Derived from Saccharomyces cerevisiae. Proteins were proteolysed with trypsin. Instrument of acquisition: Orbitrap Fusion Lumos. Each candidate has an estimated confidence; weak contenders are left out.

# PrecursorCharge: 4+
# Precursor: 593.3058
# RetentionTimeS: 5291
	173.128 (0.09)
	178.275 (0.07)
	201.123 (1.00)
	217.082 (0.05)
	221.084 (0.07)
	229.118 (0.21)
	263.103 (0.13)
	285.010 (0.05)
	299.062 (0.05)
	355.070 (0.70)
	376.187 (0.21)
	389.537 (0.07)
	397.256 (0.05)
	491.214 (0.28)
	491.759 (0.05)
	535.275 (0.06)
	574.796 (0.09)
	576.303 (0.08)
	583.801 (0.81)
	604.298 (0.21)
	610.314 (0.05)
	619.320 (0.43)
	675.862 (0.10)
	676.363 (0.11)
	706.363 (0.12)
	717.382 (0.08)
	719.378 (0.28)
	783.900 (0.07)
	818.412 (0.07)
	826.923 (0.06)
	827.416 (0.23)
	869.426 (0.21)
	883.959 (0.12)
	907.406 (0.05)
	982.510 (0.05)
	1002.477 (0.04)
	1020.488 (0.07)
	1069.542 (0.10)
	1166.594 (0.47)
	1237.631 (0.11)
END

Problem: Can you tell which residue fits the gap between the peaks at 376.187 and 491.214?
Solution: A difference of 115.027 is observed; it matches aspartate (D), residue mass 115.027.

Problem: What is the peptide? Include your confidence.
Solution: DIFDILSQ[+0.9840]SLAPSIYGHDHIK, very high

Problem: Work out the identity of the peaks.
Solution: 201.12 (a2); 217.08 (SQ[+0.9840] internal); 229.12 (b2); 263.10 (FD internal); 376.19 (b3); 389.54 (y10+++); 397.26 (y3); 491.21 (b4); 491.76 (y8++); 535.28 (y9++); 574.80 (y10-H2O++); 576.30 (a5); 583.80 (y10++); 604.30 (b5); 610.31 (y11-H2O++); 619.32 (y11++); 675.86 (y12++); 676.36 (y12++ isotope); 706.36 (y6); 717.38 (b6); 719.38 (y13++); 783.90 (y14++); 818.41 (y15-H2O++); 827.42 (y15++); 869.43 (y7); 883.96 (y16++); 982.51 (y8); 1002.48 (b9-H2O); 1020.49 (b9); 1069.54 (y9); 1166.59 (y10); 1237.63 (y11)

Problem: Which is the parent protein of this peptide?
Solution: DNA replication licensing factor MCM3 (MCM3, P24279), residues 358 to 378.

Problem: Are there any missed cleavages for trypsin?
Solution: No, none.

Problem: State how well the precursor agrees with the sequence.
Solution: Calculation gives m/z 593.3049, hence an error of +1.6 ppm.

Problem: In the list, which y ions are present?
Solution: y3, y6, y7, y8, y9, y10, y11, y12, y13, y14, y15 and y16.